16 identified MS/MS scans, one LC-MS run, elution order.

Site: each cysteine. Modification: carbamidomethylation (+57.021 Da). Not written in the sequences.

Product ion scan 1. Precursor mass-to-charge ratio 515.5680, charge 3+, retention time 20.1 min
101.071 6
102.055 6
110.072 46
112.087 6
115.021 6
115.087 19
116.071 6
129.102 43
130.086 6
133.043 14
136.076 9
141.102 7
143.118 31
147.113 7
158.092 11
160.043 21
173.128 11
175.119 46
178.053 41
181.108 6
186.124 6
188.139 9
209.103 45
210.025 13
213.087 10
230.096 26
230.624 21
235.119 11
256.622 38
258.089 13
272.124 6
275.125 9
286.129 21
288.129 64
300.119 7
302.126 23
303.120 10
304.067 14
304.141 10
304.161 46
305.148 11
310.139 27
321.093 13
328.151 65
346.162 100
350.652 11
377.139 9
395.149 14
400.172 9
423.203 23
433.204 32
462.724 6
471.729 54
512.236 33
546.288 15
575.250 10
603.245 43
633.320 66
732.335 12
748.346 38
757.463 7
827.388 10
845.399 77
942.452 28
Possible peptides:
#1 AHHPCPPDSIEER: confident
Modifications: only the fixed ones; Monoisotopic mass: 1543.6838 Da; Bond coverage: 10 of 12
Annotation: 175.119 = y1; 304.161 = y2; 433.204 = y3; 546.288 = y4; 633.320 = y5; 748.346 = y6; 845.399 = y7; 423.203 = y7²⁺; 942.452 = y8; 471.729 = y8²⁺; 209.103 = b2; 346.162 = b3; 603.245 = b5; 302.126 = b5²⁺; 350.652 = b6²⁺; 158.092 = y1-NH3; 827.388 = y7-H2O; 462.724 = y8-H2O²⁺; 328.151 = b3-H2O; 181.108 = a2; 575.250 = a5; 213.087 = int PD; 230.096 = int PC-CO; 235.119 = int HP; 258.089 = int PC; 275.125 = int HH; 300.119 = int PDS; 310.139 = int PPD; 395.149 = int HPC; 102.055 = immonium E; 110.072 = immonium H; 112.087 = immonium R-NH3; 133.043 = immonium C(cam)

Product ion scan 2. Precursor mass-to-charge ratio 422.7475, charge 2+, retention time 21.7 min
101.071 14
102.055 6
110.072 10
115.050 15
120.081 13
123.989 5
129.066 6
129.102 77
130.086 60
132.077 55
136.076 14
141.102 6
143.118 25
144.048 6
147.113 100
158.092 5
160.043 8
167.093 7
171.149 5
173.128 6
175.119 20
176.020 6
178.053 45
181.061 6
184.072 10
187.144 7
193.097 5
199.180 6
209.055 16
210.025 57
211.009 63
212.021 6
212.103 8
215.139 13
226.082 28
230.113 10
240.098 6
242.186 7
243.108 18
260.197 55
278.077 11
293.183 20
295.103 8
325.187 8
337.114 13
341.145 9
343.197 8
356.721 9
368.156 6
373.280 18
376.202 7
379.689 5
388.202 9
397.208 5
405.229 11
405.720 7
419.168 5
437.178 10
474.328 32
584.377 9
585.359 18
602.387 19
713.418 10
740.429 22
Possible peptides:
#1 NQQTLLK: confident
Modifications: none; Monoisotopic mass: 843.4814 Da; Bond coverage: 5 of 6
Annotation: 147.113 = y1; 260.197 = y2; 373.280 = y3; 474.328 = y4; 602.387 = y5; 243.108 = b2; 129.102 = y1-H2O; 130.086 = y1-NH3; 242.186 = y2-H2O; 584.377 = y5-H2O; 585.359 = y5-NH3; 293.183 = y5-NH3²⁺; 713.418 = y6-NH3; 356.721 = y6-H2O²⁺; 226.082 = b2-NH3; 325.187 = int QTL-H2O; 343.197 = int QTL; 101.071 = immonium Q

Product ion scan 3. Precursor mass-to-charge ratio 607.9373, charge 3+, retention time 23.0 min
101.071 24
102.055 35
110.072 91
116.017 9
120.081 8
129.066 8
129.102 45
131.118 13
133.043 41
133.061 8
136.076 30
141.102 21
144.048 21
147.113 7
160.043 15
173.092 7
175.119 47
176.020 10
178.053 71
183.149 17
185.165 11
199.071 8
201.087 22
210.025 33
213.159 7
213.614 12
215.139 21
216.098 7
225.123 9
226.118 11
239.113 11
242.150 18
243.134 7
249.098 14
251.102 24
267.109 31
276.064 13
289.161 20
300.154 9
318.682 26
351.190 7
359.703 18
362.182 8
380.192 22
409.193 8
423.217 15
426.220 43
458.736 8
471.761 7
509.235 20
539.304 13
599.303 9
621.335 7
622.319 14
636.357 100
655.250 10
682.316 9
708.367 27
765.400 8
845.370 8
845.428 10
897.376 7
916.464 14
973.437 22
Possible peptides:
#1 IEHEICDCEPIHNR: confident
Modifications: only the fixed ones; Monoisotopic mass: 1820.7934 Da; Bond coverage: 11 of 13; From protein: GON domain-containing protein (A0A1I8G1P9)
Annotation: 175.119 = y1; 289.161 = y2; 426.220 = y3; 213.614 = y3²⁺; 539.304 = y4; 636.357 = y5; 318.682 = y5²⁺; 765.400 = y6; 243.134 = b2; 380.192 = b3; 509.235 = b4; 622.319 = b5; 897.376 = b7; 409.193 = y3-NH3; 225.123 = b2-H2O; 362.182 = b3-H2O; 215.139 = a2; 102.055 = immonium E; 110.072 = immonium H; 133.043 = immonium C(cam)

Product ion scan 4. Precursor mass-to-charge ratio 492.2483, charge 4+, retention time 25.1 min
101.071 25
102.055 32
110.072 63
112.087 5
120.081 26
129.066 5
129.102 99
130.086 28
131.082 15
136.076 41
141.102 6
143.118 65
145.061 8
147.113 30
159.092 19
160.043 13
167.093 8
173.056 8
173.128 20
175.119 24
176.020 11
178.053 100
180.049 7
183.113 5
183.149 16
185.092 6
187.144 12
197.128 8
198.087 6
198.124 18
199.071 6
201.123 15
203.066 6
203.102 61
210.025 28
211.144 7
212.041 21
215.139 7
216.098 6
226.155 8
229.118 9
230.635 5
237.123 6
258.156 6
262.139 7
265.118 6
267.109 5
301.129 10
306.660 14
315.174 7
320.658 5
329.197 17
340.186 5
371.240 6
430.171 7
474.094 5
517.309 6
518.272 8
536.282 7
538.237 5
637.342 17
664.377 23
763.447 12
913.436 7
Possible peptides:
#1 KVEYHESDSQVFRVDK: fairly confident
Modifications: none; Monoisotopic mass: 1964.9592 Da; Bond coverage: 6 of 15
Annotation: 147.113 = y1; 262.139 = y2; 517.309 = y4; 664.377 = y5; 763.447 = y6; 538.237 = b9²⁺; 129.102 = y1-H2O; 130.086 = y1-NH3; 211.144 = b2-NH3; 340.186 = b3-NH3; 320.658 = b5-NH3²⁺; 430.171 = int EYH; 518.272 = int FRVD; 101.071 = immonium Q; 102.055 = immonium E; 110.072 = immonium H; 112.087 = immonium R-NH3; 120.081 = immonium F; 136.076 = immonium Y

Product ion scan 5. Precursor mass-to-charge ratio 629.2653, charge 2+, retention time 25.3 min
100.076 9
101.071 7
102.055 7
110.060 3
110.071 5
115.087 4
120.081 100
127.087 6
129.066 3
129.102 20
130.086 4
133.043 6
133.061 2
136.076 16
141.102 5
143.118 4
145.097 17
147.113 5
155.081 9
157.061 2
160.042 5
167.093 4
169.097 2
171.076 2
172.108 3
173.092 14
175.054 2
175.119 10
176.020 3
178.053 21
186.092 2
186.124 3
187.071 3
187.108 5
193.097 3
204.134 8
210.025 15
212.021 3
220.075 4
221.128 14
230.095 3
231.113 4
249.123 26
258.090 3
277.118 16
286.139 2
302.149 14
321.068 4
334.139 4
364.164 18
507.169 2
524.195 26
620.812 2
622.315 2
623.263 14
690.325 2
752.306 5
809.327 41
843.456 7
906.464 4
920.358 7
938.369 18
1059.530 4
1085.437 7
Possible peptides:
#1 ATFEGEVCCGK: confident
Modifications: only the fixed ones; Monoisotopic mass: 1256.5166 Da; Bond coverage: 9 of 10; From protein: Uncharacterized protein (BOX15_Mlig012514g1, A0A267FQT9)
Annotation: 147.113 = y1; 204.134 = y2; 364.164 = y3; 524.195 = y4; 623.263 = y5; 752.306 = y6; 809.327 = y7; 938.369 = y8; 1085.437 = y9; 173.092 = b2; 129.102 = y1-H2O; 130.086 = y1-NH3; 186.124 = y2-H2O; 187.108 = y2-NH3; 507.169 = y4-NH3; 920.358 = y8-H2O; 155.081 = b2-H2O; 302.149 = b3-H2O; 145.097 = a2; 187.071 = int EG; 221.128 = int TF-CO; 231.113 = int TF-H2O; 249.123 = int TF; 277.118 = int FE; 286.139 = int GEV; 321.068 = int CC; 334.139 = int FEG; 102.055 = immonium E; 120.081 = immonium F; 133.043 = immonium C(cam)

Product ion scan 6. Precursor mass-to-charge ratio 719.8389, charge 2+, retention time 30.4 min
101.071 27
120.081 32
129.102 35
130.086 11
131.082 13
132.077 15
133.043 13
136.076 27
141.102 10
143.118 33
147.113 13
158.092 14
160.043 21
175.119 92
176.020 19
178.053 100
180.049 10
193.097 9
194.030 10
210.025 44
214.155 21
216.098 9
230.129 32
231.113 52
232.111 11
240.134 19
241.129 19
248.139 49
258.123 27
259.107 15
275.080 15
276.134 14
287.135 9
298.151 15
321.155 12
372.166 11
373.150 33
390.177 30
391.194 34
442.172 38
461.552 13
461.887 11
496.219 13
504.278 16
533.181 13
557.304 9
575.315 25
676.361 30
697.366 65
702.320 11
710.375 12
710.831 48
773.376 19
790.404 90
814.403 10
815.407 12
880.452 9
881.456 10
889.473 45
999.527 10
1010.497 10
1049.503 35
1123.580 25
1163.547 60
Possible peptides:
#1 QFNCVNTALSER: confident
Modifications: only the fixed ones; Monoisotopic mass: 1437.6671 Da; Bond coverage: 9 of 11
Annotation: 175.119 = y1; 391.194 = y3; 504.278 = y4; 575.315 = y5; 676.361 = y6; 790.404 = y7; 889.473 = y8; 1049.503 = y9; 1163.547 = y10; 276.134 = b2; 390.177 = b3; 158.092 = y1-NH3; 287.135 = y2-NH3; 557.304 = y5-H2O; 773.376 = y7-NH3; 258.123 = b2-H2O; 259.107 = b2-NH3; 372.166 = b3-H2O; 373.150 = b3-NH3; 533.181 = b4-NH3; 101.071 = a1; 248.139 = a2; 710.831 = parent-H2O²⁺; 216.098 = int NT; 275.080 = int NC; 120.081 = immonium F; 133.043 = immonium C(cam)

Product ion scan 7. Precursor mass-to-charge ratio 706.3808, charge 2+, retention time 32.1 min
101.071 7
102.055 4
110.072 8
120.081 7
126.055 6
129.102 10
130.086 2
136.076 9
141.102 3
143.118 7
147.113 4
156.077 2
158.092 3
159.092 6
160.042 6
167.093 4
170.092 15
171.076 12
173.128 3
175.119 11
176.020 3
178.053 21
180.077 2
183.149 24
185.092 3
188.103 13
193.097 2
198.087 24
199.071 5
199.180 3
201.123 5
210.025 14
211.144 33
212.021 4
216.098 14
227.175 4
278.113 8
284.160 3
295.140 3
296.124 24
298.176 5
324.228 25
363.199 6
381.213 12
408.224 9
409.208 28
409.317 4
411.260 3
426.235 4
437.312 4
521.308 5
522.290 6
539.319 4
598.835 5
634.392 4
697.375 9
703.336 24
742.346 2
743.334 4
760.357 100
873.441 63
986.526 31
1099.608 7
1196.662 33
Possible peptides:
#1 QSPLLLGPNESTR: confident
Modifications: none; Monoisotopic mass: 1410.7467 Da; Bond coverage: 8 of 12
Annotation: 175.119 = y1; 363.199 = y3; 703.336 = y6; 760.357 = y7; 873.441 = y8; 986.526 = y9; 1099.608 = y10; 1196.662 = y11; 598.835 = y11²⁺; 216.098 = b2; 426.235 = b4; 539.319 = b5; 158.092 = y1-NH3; 742.346 = y7-H2O; 743.334 = y7-NH3; 198.087 = b2-H2O; 199.071 = b2-NH3; 295.140 = b3-H2O; 296.124 = b3-NH3; 408.224 = b4-H2O; 409.208 = b4-NH3; 521.308 = b5-H2O; 522.290 = b5-NH3; 634.392 = b6-H2O; 101.071 = a1; 188.103 = a2; 697.375 = parent-H2O²⁺; 183.149 = int PL-CO; 185.092 = int SP; 199.180 = int LL-CO; 211.144 = int PL; 227.175 = int LL; 298.176 = int SPL; 324.228 = int PLL; 411.260 = int SPLL; 437.312 = int PLLL; 102.055 = immonium E

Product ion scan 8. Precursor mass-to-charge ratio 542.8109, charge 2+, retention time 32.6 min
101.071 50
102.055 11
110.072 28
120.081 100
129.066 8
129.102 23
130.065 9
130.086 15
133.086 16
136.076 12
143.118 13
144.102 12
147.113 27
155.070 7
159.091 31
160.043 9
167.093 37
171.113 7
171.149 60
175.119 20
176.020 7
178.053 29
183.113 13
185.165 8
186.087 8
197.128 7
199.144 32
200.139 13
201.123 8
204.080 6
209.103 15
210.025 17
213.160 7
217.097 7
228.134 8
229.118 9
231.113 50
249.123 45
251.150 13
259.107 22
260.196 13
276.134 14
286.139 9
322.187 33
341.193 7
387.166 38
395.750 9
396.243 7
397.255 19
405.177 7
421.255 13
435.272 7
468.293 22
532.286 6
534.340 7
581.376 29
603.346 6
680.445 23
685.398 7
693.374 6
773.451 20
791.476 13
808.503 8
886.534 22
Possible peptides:
#1 EFQVLAHIK: confident
Modifications: none; Monoisotopic mass: 1083.6077 Da; Bond coverage: 7 of 8
Annotation: 147.113 = y1; 260.196 = y2; 397.255 = y3; 468.293 = y4; 581.376 = y5; 680.445 = y6; 808.503 = y7; 405.177 = b3; 129.102 = y1-H2O; 130.086 = y1-NH3; 791.476 = y7-NH3; 396.243 = y7-NH3²⁺; 259.107 = b2-H2O; 387.166 = b3-H2O; 102.055 = a1; 249.123 = a2; 322.187 = int LAH; 421.255 = int VLAH; 435.272 = int LAHI; 101.071 = immonium Q; 110.072 = immonium H; 120.081 = immonium F

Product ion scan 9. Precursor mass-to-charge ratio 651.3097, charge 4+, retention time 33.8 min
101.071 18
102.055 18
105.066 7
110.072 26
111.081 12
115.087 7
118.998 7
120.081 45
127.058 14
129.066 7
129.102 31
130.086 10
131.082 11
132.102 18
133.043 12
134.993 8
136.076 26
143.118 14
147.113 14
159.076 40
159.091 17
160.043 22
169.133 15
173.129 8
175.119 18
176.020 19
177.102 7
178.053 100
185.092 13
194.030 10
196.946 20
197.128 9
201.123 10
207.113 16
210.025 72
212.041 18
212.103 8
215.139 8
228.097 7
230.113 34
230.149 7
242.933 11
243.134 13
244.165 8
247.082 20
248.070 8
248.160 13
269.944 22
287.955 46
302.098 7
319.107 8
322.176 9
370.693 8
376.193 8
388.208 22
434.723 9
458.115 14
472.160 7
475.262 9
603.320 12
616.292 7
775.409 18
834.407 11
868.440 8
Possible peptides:
#1 TGAACSAFGNVHVVTFDGAHQVGGSR: fairly confident
Modifications: only the fixed ones; Monoisotopic mass: 2601.2143 Da; Bond coverage: 9 of 25
Annotation: 175.119 = y1; 376.193 = y4; 475.262 = y5; 603.320 = y6; 370.693 = y7²⁺; 868.440 = y9; 434.723 = y9²⁺; 616.292 = y12²⁺; 159.076 = b2; 230.113 = b3; 212.103 = b3-H2O; 131.082 = a2; 319.107 = int ACS; 101.071 = immonium Q; 110.072 = immonium H; 120.081 = immonium F; 133.043 = immonium C(cam)

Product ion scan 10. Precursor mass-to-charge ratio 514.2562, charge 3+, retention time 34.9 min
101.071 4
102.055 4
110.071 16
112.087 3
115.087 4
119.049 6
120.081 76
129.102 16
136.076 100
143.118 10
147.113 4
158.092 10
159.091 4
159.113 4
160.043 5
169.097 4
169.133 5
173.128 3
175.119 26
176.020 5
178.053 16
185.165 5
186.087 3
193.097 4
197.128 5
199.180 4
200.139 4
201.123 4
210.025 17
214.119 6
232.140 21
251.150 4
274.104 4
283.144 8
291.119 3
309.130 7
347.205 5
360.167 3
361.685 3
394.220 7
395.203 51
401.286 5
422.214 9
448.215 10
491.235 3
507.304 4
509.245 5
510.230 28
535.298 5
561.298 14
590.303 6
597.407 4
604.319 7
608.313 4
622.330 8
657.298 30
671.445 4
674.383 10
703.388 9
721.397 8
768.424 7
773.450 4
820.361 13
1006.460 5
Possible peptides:
#1 IGNHLSVYFDGYR: confident
Modifications: none; Monoisotopic mass: 1539.7470 Da; Bond coverage: 8 of 12
Annotation: 175.119 = y1; 395.203 = y3; 510.230 = y4; 657.298 = y5; 820.361 = y6; 1006.460 = y8; 422.214 = b4; 535.298 = b5; 622.330 = b6; 721.397 = b7; 158.092 = y1-NH3; 604.319 = b6-H2O; 703.388 = b7-H2O; 143.118 = a2; 394.220 = a4; 507.304 = a5; 173.128 = int LS-CO; 201.123 = int LS; 251.150 = int HL; 309.130 = int GNH; 110.071 = immonium H; 112.087 = immonium R-NH3; 120.081 = immonium F; 136.076 = immonium Y

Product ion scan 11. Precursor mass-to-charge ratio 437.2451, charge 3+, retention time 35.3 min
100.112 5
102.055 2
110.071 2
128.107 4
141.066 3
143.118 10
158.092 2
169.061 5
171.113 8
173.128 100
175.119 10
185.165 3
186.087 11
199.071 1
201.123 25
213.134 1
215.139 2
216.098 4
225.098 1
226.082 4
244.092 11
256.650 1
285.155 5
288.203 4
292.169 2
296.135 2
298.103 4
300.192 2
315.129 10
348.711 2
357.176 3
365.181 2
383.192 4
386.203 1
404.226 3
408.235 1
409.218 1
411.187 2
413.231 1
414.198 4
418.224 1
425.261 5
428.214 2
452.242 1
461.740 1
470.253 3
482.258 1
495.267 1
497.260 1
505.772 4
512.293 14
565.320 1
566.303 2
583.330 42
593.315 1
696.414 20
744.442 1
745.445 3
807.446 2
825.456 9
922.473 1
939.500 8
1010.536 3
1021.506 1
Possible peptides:
#1 SLVANEIASHLR: confident
Modifications: none; Monoisotopic mass: 1308.7150 Da; Bond coverage: 10 of 11; From protein: Uncharacterized protein (BOX15_Mlig032554g6, A0A267H4V9)
Annotation: 175.119 = y1; 288.203 = y2; 425.261 = y3; 213.134 = y3²⁺; 512.293 = y4; 256.650 = y4²⁺; 583.330 = y5; 292.169 = y5²⁺; 696.414 = y6; 348.711 = y6²⁺; 825.456 = y7; 413.231 = y7²⁺; 939.500 = y8; 470.253 = y8²⁺; 1010.536 = y9; 505.772 = y9²⁺; 201.123 = b2; 300.192 = b3; 158.092 = y1-NH3; 408.235 = y3-NH3; 495.267 = y4-NH3; 565.320 = y5-H2O; 566.303 = y5-NH3; 807.446 = y7-H2O; 404.226 = y7-H2O²⁺; 922.473 = y8-NH3; 461.740 = y8-NH3²⁺; 497.260 = y9-NH3²⁺; 173.128 = a2; 143.118 = int VA-CO; 171.113 = int VA; 186.087 = int AN; 216.098 = int NE-CO; 225.098 = int SH; 226.082 = int NE-H2O; 244.092 = int NE; 285.155 = int VAN; 296.135 = int ASH; 315.129 = int ANE; 357.176 = int NEI; 409.218 = int IASH; 414.198 = int VANE; 428.214 = int ANEI; 102.055 = immonium E; 110.071 = immonium H

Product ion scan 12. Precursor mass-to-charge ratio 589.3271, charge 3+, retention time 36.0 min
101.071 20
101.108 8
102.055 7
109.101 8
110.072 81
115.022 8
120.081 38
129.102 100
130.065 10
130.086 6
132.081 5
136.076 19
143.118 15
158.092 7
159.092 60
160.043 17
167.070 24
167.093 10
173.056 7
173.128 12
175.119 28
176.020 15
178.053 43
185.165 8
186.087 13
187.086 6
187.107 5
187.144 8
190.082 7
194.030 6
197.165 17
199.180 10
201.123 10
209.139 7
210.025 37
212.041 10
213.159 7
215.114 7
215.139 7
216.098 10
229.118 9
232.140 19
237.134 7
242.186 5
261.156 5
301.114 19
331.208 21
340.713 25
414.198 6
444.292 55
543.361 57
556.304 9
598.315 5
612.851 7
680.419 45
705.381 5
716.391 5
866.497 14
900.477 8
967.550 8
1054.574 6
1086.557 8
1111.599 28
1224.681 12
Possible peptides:
#1 KLDGQLGSTWHVIVGR: confident
Modifications: none; Monoisotopic mass: 1764.9635 Da; Bond coverage: 13 of 15
Annotation: 175.119 = y1; 232.140 = y2; 331.208 = y3; 444.292 = y4; 543.361 = y5; 680.419 = y6; 340.713 = y6²⁺; 866.497 = y7; 967.550 = y8; 1054.574 = y9; 1111.599 = y10; 556.304 = y10²⁺; 1224.681 = y11; 612.851 = y11²⁺; 705.381 = y13²⁺; 242.186 = b2; 900.477 = b9; 1086.557 = b10; 158.092 = y1-NH3; 215.114 = y2-NH3; 101.108 = a1; 173.056 = int DG; 185.165 = int VI-CO; 186.087 = int GQ; 201.123 = int LD-CO; 209.139 = int HV-CO; 213.159 = int VI; 229.118 = int LD; 237.134 = int HV; 301.114 = int DGQ; 414.198 = int LDGQ; 101.071 = immonium Q; 110.072 = immonium H; 159.092 = immonium W

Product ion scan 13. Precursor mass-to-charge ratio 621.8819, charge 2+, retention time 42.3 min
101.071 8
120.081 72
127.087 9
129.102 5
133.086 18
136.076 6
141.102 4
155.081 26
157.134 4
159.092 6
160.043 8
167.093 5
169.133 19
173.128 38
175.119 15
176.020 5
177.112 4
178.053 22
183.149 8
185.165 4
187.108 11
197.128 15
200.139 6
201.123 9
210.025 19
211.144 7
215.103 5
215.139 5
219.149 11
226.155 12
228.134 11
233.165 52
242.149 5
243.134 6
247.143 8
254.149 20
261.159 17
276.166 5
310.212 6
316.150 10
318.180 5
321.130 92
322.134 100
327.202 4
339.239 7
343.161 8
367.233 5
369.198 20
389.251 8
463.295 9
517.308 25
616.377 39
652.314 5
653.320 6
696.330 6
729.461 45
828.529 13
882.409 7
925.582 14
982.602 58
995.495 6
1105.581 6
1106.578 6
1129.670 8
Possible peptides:
#1 LFGPVLVQITR: confident
Modifications: none; Monoisotopic mass: 1241.7496 Da; Bond coverage: 10 of 10
Annotation: 175.119 = y1; 276.166 = y2; 389.251 = y3; 517.308 = y4; 616.377 = y5; 729.461 = y6; 828.529 = y7; 925.582 = y8; 463.295 = y8²⁺; 982.602 = y9; 1129.670 = y10; 261.159 = b2; 318.180 = b3; 233.165 = a2; 254.149 = int GPV; 310.212 = int PVL; 367.233 = int GPVL; 101.071 = immonium Q; 120.081 = immonium F

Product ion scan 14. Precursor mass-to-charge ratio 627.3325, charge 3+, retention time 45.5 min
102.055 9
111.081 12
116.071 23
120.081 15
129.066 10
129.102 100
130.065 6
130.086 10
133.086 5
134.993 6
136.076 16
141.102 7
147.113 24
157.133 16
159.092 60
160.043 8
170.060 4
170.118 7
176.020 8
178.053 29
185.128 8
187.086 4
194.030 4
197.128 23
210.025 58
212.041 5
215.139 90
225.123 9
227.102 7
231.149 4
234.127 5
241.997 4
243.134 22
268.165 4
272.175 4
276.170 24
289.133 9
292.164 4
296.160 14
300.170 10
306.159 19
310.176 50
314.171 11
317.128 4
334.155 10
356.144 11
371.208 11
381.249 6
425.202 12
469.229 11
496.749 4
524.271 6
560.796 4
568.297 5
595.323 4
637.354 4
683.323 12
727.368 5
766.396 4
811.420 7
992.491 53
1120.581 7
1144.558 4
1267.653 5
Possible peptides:
#1 EIALWFKPEELVDYK: confident
Modifications: none; Monoisotopic mass: 1878.9768 Da; Bond coverage: 12 of 14
Annotation: 147.113 = y1; 310.176 = y2; 425.202 = y3; 524.271 = y4; 637.354 = y5; 766.396 = y6; 992.491 = y8; 496.749 = y8²⁺; 1120.581 = y9; 560.796 = y9²⁺; 1267.653 = y10; 727.368 = y11²⁺; 243.134 = b2; 314.171 = b3; 129.102 = y1-H2O; 130.086 = y1-NH3; 292.164 = y2-H2O; 225.123 = b2-H2O; 296.160 = b3-H2O; 595.323 = b5-H2O; 102.055 = a1; 215.139 = a2; 157.133 = int IA-CO; 185.128 = int IA; 227.102 = int PE; 272.175 = int LW-CO; 276.170 = int FK; 300.170 = int LW; 306.159 = int WF-CO; 334.155 = int WF; 356.144 = int PEE; 371.208 = int ALW; 469.229 = int PEEL; 568.297 = int PEELV; 683.323 = int PEELVD; 120.081 = immonium F; 136.076 = immonium Y; 159.092 = immonium W

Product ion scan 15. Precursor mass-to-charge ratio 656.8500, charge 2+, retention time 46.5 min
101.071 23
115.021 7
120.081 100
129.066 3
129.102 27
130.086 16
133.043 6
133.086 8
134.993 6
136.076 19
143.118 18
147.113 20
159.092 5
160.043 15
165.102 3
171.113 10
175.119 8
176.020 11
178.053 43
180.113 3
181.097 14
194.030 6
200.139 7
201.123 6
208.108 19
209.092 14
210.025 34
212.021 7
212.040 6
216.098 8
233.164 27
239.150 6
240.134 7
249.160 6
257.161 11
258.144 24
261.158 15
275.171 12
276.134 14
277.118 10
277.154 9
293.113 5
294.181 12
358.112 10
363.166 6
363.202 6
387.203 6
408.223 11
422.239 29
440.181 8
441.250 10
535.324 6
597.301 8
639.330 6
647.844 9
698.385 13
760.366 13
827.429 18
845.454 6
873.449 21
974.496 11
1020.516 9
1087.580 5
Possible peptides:
#1 QPLFEYLFQK: confident
Modifications: none; Monoisotopic mass: 1311.6863 Da; Bond coverage: 8 of 9
Annotation: 147.113 = y1; 275.171 = y2; 422.239 = y3; 535.324 = y4; 698.385 = y5; 827.429 = y6; 974.496 = y7; 1087.580 = y8; 129.102 = y1-H2O; 130.086 = y1-NH3; 257.161 = y2-H2O; 258.144 = y2-NH3; 208.108 = b2-H2O; 209.092 = b2-NH3; 597.301 = b5-H2O; 760.366 = b6-H2O; 873.449 = b7-H2O; 1020.516 = b8-H2O; 101.071 = a1; 647.844 = parent-H2O²⁺; 233.164 = int LF-CO; 249.160 = int YL-CO; 261.158 = int LF; 276.134 = int FQ; 277.118 = int FE; 277.154 = int YL; 293.113 = int EY; 440.181 = int FEY; 120.081 = immonium F; 136.076 = immonium Y

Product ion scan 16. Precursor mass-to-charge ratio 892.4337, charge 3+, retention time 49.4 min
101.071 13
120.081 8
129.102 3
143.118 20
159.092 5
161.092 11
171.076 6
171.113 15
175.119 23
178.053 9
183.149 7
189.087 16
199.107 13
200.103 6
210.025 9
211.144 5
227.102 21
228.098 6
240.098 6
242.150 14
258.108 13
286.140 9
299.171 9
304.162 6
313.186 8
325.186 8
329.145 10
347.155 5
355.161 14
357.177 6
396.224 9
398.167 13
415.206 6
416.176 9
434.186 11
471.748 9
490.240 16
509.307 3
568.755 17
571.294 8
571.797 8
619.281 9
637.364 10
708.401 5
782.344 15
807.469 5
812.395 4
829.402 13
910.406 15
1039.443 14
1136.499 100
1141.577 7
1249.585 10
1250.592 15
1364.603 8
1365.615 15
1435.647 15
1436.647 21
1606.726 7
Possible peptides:
#1 TSSASPINALQAVADLPEQYEWER: confident
Modifications: none; Monoisotopic mass: 2674.2875 Da; Bond coverage: 16 of 23
Annotation: 175.119 = y1; 304.162 = y2; 490.240 = y3; 619.281 = y4; 782.344 = y5; 910.406 = y6; 1039.443 = y7; 1136.499 = y8; 568.755 = y8²⁺; 1249.585 = y9; 1364.603 = y10; 1435.647 = y11; 189.087 = b2; 347.155 = b4; 434.186 = b5; 829.402 = b9; 1141.577 = b12; 171.076 = b2-H2O; 258.108 = b3-H2O; 329.145 = b4-H2O; 416.176 = b5-H2O; 161.092 = a2; 143.118 = int AV-CO; 171.113 = int AV; 183.149 = int PI-CO; 199.107 = int PE-CO; 200.103 = int QA; 211.144 = int PI; 227.102 = int PE; 242.150 = int LQ; 286.140 = int VAD; 299.171 = int INA; 313.186 = int ALQ; 325.186 = int PIN; 355.161 = int PEQ; 357.177 = int AVAD; 396.224 = int PINA; 509.307 = int PINAL; 637.364 = int PINALQ; 101.071 = immonium Q; 159.092 = immonium W; 1250.592 = y9 M+1; 1436.647 = y11 M+1

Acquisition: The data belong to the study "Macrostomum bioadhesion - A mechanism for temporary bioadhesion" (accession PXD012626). Sampled organism(s): Macrostomum lignano. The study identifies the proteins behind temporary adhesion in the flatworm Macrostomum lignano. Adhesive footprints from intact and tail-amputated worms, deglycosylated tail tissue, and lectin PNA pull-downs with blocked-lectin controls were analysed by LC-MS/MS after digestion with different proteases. Experimental condition: strain: DV1; material: adhesive footprints. Cleavage enzyme: trypsin. How were the spectra acquired? On Q Exactive, using HCD.